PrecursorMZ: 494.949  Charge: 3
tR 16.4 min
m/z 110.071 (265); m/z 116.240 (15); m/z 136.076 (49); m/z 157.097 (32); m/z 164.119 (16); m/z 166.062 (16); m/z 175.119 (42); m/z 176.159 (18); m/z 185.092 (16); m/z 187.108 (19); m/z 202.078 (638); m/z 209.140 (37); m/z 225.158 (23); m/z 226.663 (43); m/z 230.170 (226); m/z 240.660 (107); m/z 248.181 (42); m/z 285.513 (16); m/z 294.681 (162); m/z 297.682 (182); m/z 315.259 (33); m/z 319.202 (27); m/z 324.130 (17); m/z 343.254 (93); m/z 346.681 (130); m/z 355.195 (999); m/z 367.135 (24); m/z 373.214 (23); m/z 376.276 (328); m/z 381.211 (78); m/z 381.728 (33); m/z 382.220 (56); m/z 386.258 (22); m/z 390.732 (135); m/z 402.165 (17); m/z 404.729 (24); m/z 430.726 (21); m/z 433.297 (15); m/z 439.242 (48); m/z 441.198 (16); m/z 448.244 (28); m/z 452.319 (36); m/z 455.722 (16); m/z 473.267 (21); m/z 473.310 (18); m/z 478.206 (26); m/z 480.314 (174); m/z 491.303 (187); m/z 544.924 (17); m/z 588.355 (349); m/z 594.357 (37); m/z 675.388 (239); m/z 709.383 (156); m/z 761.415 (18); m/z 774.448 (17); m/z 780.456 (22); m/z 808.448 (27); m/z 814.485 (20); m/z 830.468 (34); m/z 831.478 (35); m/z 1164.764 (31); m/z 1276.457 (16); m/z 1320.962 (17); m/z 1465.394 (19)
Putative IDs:
- [+229.1629]-IHNDVSPDK[+229.1629] | low, 50%
- [+229.1629]-LHNDVSPDK[+229.1629] | low, 50%
Mass alone cannot separate the I and L versions.
Precursor neutral mass: 1481.825 Da
Interpreted peaks, taking the likeliest candidate:
m/z 110.071 (265) (Imm-H); m/z 116.240 (15) (unassigned); m/z 136.076 (49) (unassigned); m/z 157.097 (32) (internal SP-CO); m/z 164.119 (16) (unassigned); m/z 166.062 (16) (unassigned); m/z 175.119 (42) (unassigned); m/z 176.159 (18) (unassigned); m/z 185.092 (16) (internal SP); m/z 187.108 (19) (internal VS); m/z 202.078 (638) (unassigned); m/z 209.140 (37) (unassigned); m/z 225.158 (23) (unassigned); m/z 226.663 (43) (unassigned); m/z 230.170 (226) (whole tag); m/z 240.660 (107) (b(2)^2); m/z 248.181 (42) (unassigned); m/z 285.513 (16) (unassigned); m/z 294.681 (162) (y(3)^2); m/z 297.682 (182) (b(3)^2); m/z 315.259 (33) (a(1)); m/z 319.202 (27) (unassigned); m/z 324.130 (17) (unassigned); m/z 343.254 (93) (b(1)); m/z 346.681 (130) (b(4)-NH3^2); m/z 355.195 (999) (b(4)^2); m/z 367.135 (24) (internal HND); m/z 373.214 (23) (unassigned); m/z 376.276 (328) (y(1)); m/z 381.211 (78) (unassigned); m/z 381.728 (33) (unassigned); m/z 382.220 (56) (unassigned); m/z 386.258 (22) (unassigned); m/z 390.732 (135) (unassigned); m/z 402.165 (17) (unassigned); m/z 404.729 (24) (b(5)^2); m/z 430.726 (21) (unassigned); m/z 433.297 (15) (unassigned); m/z 439.242 (48) (b(6)-H2O^2); m/z 441.198 (16) (unassigned); m/z 448.244 (28) (b(6)^2); m/z 452.319 (36) (a(2)); m/z 455.722 (16) (unassigned); m/z 473.267 (21) (unassigned); m/z 473.310 (18) (unassigned); m/z 478.206 (26) (unassigned); m/z 480.314 (174) (b(2)); m/z 491.303 (187) (y(2)); m/z 544.924 (17) (unassigned); m/z 588.355 (349) (y(3)); m/z 594.357 (37) (b(3)); m/z 675.388 (239) (y(4)); m/z 709.383 (156) (b(4)); m/z 761.415 (18) (unassigned); m/z 774.448 (17) (y(5)); m/z 780.456 (22) (a(5)); m/z 808.448 (27) (b(5)); m/z 814.485 (20) (unassigned); m/z 830.468 (34) (unassigned); m/z 831.478 (35) (unassigned); m/z 1164.764 (31) (unassigned); m/z 1276.457 (16) (unassigned); m/z 1320.962 (17) (unassigned); m/z 1465.394 (19) (unassigned)

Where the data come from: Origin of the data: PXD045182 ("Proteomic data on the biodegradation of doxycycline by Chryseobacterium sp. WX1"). The origin of the sample is Chryseobacterium sp. P567. Sample details: strain: WX1; material: cells; time: 24 h; medium: doxycycline degradation medium. The peptides come from proteins digested with trypsin. MS2 spectra: HCD, acquired on Orbitrap Exploris 480.